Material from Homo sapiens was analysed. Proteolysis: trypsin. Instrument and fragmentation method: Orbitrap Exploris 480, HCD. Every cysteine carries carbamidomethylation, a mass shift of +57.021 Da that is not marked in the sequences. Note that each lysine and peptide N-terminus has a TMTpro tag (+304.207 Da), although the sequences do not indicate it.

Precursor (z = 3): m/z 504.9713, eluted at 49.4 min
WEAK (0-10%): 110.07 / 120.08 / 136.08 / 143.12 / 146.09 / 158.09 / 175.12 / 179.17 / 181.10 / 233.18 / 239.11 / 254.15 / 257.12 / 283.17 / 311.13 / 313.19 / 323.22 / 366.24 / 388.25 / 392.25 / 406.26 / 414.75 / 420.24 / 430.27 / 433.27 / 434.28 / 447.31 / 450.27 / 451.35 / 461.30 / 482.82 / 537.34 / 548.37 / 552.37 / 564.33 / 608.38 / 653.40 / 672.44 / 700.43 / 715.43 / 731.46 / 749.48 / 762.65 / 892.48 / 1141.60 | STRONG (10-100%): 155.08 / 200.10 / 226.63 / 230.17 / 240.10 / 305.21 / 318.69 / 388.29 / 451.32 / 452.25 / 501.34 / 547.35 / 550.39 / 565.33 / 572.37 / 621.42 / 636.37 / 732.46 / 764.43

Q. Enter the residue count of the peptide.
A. Residue count: 8.

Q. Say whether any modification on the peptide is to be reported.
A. Affirmative: oxidation on M1.

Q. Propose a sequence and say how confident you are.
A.
1) M[+15.9949]LAQQAVK - 99%

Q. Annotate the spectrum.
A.
  451.32 y1 +K
  550.39 y2 +V
  621.42 y3 +A
  749.48 y4 +Q
  452.25 b1 +M[+15.9949]
  565.33 b2 +L
  636.37 b3 +A
  764.43 b4 +Q
  892.48 b5 +Q
  732.46 y4-NH3
  501.34 b2-CH4SO
  572.37 b3-CH4SO
  700.43 b4-CH4SO
  537.34 a2
  608.38 a3
  200.10 internal AQ
  257.12 internal QQ
  313.19 internal LAQ
  305.21 intact tag